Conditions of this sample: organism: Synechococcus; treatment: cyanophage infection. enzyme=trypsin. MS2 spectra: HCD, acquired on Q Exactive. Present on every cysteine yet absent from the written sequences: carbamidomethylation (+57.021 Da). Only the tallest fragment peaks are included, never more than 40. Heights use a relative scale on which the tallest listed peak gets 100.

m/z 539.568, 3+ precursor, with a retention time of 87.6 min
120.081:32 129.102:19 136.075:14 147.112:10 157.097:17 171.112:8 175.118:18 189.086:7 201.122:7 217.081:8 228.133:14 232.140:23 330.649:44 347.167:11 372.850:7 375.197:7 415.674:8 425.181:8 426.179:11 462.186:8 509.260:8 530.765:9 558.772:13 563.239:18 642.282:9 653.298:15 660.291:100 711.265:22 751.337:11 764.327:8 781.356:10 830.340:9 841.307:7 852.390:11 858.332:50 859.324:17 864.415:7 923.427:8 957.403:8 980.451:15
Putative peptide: GSEHNDAFVPTDDGR
Estimated confidence: 0.99
Alternative assignments: none in contention
PTMs: none | Calculated monoisotopic mass: 1615.6863 Da | Intensity explained: 58% | Bonds covered: 7 of 14
Identified fragments: 120.081 = Imm-F, 175.118 = y1, 189.086 = internal SE-28, 217.081 = internal SE, 232.140 = y2, 330.649 = y6^2, 347.167 = y3, 563.239 = y5, 642.282 = y6-18, 660.291 = y6, 711.265 = b7, 830.340 = a8, 841.307 = b8-17, 858.332 = b8, 957.403 = b9
Probably mixed in: VGAAQIDMM(+15.99)K [z=2] - 147.112 = y1, 157.097 = b2, 228.133 = b3, 653.298 = y5, 781.356 = y6, 852.390 = y7, 923.427 = y8, 980.451 = y9